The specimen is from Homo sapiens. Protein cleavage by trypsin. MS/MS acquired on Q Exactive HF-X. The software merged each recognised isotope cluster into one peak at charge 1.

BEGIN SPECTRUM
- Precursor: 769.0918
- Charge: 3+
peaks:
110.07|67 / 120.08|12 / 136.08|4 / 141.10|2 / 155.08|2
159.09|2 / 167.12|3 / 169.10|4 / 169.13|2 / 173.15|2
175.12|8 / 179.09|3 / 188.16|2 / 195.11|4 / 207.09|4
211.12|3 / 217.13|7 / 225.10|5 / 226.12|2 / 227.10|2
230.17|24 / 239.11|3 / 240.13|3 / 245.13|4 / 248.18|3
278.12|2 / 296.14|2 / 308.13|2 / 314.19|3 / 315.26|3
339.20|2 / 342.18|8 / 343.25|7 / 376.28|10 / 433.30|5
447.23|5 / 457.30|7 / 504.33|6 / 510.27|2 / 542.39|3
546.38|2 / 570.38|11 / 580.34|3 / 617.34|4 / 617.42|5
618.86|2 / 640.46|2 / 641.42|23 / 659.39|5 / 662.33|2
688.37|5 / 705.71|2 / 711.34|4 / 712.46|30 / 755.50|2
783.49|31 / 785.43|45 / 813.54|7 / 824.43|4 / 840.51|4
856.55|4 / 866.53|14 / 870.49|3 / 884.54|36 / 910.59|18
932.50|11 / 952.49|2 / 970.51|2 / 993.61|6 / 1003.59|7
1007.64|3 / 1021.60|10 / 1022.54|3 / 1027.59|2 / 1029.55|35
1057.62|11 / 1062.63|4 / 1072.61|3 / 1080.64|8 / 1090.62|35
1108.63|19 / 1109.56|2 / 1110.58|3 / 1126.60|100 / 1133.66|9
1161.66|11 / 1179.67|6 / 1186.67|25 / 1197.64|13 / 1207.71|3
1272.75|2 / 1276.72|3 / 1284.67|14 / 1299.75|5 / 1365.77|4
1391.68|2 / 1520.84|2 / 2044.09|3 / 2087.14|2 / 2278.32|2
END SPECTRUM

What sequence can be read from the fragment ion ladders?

The precursor ion (m/z 769.0918, charge 3+) has a neutral mass of 2304.254 Da.

y-ion series, C-terminus onward, starting at 19.018 (water plus a proton):
y1 175.12: +156.10 = R
y ion 447.23: +272.11 = a stretch that the mass alone does not identify
y ion 617.34: +170.11 = a gap that fits A + V, or G + L/I (order open)
y ion 688.37: +71.03 = A
y ion 785.43: +97.06 = P
y ion 932.50: +147.07 = F
y ion 1029.55: +97.05 = P
y ion 1126.60: +97.05 = P
y ion 1197.64: +71.04 = A
y ion 1284.67: +87.03 = S
Gap from the last y ion to MH+: 1020.59 = a stretch that the mass alone does not identify

b ladder, read from the N-terminal end, beginning with a proton (1.007):
b1 343.25: +342.24 = L/I with the terminal +229.16
b2 457.30: +114.05 = N
b3 570.38: +113.08 = L/I
b4 641.42: +71.04 = A
b5 712.46: +71.04 = A
b6 783.49: +71.03 = A
b7 884.54: +101.05 = T
b8 1021.60: +137.06 = H
b9 1108.63: +87.03 = S
b10 1179.67: +71.04 = A
b11 1276.72: +97.05 = P
b13 1520.84: +244.12 = a gap that fits F + P, or L/I + M (order open)

Combined: (tmt)-LNLAAATHSAPPFPA[170.11 Da][272.11 Da]R. These steps give only the mass of each gap. Each L may be isoleucine.

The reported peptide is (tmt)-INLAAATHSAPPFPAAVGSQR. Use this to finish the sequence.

Gap 170.11 -> AV (170.106)
Gap 272.11 -> GSQ (272.112)
Its calculated mass is 2304.254 Da, and the precursor gives 2304.254.

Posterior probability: 0.99
Assignments:
175.12 → y1+
447.23 → y4+
617.34 → y6+
688.37 → y7+
785.43 → y8+
932.50 → y9+
1029.55 → y10+
1126.60 → y11+
1197.64 → y12+
1284.67 → y13+
343.25 → b1+
457.30 → b2+
570.38 → b3+
641.42 → b4+
712.46 → b5+
783.49 → b6+
884.54 → b7+
1021.60 → b8+
1108.63 → b9+
1179.67 → b10+
1276.72 → b11+
1520.84 → b13+
866.53 → b7-H2O+
1003.59 → b8-H2O+
1090.62 → b9-H2O+
1161.66 → b10-H2O+
315.26 → a1+
542.39 → a3+
755.50 → a6+
856.55 → a7+
993.61 → a8+
1080.64 → a9+
141.10 → int(AP-CO)
167.12 → int(PP-CO)
169.10 → int(AP)
195.11 → int(PP)
207.09 → int(HS-H2O)
211.12 → int(TH-CO)
217.13 → int(PF-CO)
225.10 → int(HS)
239.11 → int(TH)
240.13 → int(PAA)
245.13 → int(PF)
278.12 → int(HSA-H2O)
296.14 → int(HSA)
339.20 → int(PAAV)
342.18 → int(PPF)
510.27 → int(PPFPA)
110.07 → imm. H
120.08 → imm. F
230.17 → cleaved tag